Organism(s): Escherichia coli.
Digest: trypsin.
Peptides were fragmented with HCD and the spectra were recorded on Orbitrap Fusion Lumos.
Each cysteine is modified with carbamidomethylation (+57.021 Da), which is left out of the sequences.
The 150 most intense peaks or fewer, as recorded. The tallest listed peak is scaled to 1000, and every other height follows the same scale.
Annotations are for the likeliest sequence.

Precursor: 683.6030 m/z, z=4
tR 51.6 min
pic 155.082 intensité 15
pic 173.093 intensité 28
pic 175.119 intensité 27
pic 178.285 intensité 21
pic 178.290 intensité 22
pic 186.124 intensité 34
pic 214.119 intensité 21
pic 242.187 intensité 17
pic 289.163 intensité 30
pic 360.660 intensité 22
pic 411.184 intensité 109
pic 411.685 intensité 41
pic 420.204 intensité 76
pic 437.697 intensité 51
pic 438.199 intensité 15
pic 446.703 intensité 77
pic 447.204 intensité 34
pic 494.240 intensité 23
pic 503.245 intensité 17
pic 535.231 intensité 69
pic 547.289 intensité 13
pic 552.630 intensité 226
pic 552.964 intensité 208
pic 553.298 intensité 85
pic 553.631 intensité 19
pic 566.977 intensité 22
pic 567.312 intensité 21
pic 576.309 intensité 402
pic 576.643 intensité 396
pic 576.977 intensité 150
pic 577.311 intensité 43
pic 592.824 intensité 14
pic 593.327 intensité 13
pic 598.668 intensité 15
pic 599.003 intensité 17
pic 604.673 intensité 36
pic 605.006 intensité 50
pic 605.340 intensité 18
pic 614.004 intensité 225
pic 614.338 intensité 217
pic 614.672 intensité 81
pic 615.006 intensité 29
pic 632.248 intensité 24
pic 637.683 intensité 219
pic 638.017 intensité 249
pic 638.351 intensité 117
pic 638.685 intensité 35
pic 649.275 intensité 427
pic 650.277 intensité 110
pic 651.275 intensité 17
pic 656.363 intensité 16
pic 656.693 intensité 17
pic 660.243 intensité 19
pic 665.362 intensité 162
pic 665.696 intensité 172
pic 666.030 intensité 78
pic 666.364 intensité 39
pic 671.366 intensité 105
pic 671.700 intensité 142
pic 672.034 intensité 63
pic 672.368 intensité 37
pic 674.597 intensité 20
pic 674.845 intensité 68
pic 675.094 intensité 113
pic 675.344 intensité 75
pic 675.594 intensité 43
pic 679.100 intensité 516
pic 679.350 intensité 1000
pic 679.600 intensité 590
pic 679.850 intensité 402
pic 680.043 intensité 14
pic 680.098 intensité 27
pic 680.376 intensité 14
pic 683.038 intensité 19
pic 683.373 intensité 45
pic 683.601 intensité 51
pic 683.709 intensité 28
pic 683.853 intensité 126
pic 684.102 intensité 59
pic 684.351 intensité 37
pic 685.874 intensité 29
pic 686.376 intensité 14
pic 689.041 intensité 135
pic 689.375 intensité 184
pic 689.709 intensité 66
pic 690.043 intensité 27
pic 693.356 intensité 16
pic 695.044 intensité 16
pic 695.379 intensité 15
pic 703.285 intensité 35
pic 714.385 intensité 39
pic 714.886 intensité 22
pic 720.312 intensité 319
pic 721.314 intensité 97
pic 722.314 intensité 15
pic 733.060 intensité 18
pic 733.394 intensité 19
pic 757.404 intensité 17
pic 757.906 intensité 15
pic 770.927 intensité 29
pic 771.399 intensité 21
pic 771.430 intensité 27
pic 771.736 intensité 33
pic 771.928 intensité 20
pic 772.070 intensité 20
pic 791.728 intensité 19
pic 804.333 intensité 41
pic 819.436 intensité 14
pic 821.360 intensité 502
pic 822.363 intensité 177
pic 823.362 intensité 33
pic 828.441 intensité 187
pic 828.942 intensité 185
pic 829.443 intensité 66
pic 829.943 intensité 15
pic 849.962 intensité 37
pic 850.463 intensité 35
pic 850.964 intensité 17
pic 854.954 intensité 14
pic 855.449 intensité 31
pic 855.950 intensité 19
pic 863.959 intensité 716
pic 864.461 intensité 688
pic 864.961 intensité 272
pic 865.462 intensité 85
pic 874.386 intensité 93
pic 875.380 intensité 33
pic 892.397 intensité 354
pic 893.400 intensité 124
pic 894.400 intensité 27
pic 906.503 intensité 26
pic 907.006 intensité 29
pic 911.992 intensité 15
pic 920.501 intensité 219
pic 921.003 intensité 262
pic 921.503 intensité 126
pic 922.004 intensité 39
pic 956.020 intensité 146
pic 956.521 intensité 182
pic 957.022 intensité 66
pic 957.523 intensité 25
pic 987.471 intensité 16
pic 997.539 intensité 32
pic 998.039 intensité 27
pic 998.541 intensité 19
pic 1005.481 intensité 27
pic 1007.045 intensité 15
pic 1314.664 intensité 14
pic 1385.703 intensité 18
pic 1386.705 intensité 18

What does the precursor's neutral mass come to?
With 1.00728 as the proton mass, (m/z − 1.00728) × 4 = 2730.383 Da.

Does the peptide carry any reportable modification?
No modification to report.

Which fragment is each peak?
- 155.082: int AT-H2O
- 173.093: int AT
- 175.119: y(1)
- 186.124: a(2)
- 214.119: b(2)
- 289.163: y(2)
- 360.660: y(6)++
- 411.184: y(7)++
- 411.685: y(7)++ isotope
- 420.204: y(3)
- 437.697: y(8)-H2O++
- 438.199: y(8)-H2O++ isotope
- 446.703: y(8)++
- 447.204: y(8)++ isotope
- 494.240: y(9)-H2O++
- 503.245: y(9)++
- 535.231: y(4)
- 552.630: b(15)+++
- 552.964: b(15)+++ isotope
- 553.298: b(15)+++ 2nd isotope
- 553.631: b(15)+++ 3rd isotope
- 576.309: b(16)+++
- 576.643: b(16)+++ isotope
- 576.977: b(16)+++ 2nd isotope
- 577.311: b(16)+++ 3rd isotope
- 592.824: b(10)++
- 593.327: b(10)++ isotope
- 614.004: b(17)+++
- 614.338: b(17)+++ isotope
- 614.672: b(17)+++ 2nd isotope
- 615.006: b(17)+++ 3rd isotope
- 632.248: y(5)-NH3
- 637.683: b(18)+++
- 638.017: b(18)+++ isotope
- 638.351: b(18)+++ 2nd isotope
- 638.685: b(18)+++ 3rd isotope
- 649.275: y(5)
- 650.277: y(5) isotope
- 651.275: y(5) 2nd isotope
- 671.366: b(19)+++
- 671.700: b(19)+++ isotope
- 672.034: b(19)+++ 2nd isotope
- 672.368: b(19)+++ 3rd isotope
- 679.100: parent-H2O++++
- 679.350: parent-NH3++++
- 679.600: parent-NH3++++ isotope
- 679.850: parent-NH3++++ 2nd isotope
- 680.098: parent-NH3++++ 3rd isotope
- 683.601: parent++++
- 683.853: parent++++ isotope
- 684.102: parent++++ 2nd isotope
- 684.351: parent++++ 3rd isotope
- 685.874: b(12)++
- 686.376: b(12)++ isotope
- 695.044: b(20)+++
- 695.379: b(20)+++ isotope
- 703.285: y(6)-NH3
- 714.385: b(13)++
- 714.886: b(13)++ isotope
- 720.312: y(6)
- 721.314: y(6) isotope
- 722.314: y(6) 2nd isotope
- 733.060: b(21)+++
- 733.394: b(21)+++ isotope
- 770.927: b(14)++
- 771.399: b(22)+++
- 771.430: b(14)++ isotope
- 771.736: b(22)+++ isotope
- 771.928: b(14)++ 2nd isotope
- 772.070: b(22)+++ 2nd isotope
- 804.333: y(7)-NH3
- 819.436: b(15)-H2O++
- 821.360: y(7)
- 822.363: y(7) isotope
- 823.362: y(7) 2nd isotope
- 828.441: b(15)++
- 828.942: b(15)++ isotope
- 829.443: b(15)++ 2nd isotope
- 829.943: b(15)++ 3rd isotope
- 854.954: b(16)-H2O++
- 855.449: b(16)-NH3++
- 855.950: b(16)-NH3++ isotope
- 863.959: b(16)++
- 864.461: b(16)++ isotope
- 864.961: b(16)++ 2nd isotope
- 865.462: b(16)++ 3rd isotope
- 874.386: y(8)-H2O
- 892.397: y(8)
- 893.400: y(8) isotope
- 894.400: y(8) 2nd isotope
- 911.992: b(17)-NH3++
- 920.501: b(17)++
- 921.003: b(17)++ isotope
- 921.503: b(17)++ 2nd isotope
- 922.004: b(17)++ 3rd isotope
- 956.020: b(18)++
- 956.521: b(18)++ isotope
- 957.022: b(18)++ 2nd isotope
- 957.523: b(18)++ 3rd isotope
- 987.471: y(9)-H2O
- 997.539: b(19)-H2O++
- 998.039: b(19)-H2O++ isotope
- 998.541: b(19)-H2O++ 2nd isotope
- 1005.481: y(9)

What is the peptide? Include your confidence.
NVKPVHQMLHSVGLDALATANDMNR
Confidence: firm
Lower-ranked matches: n/a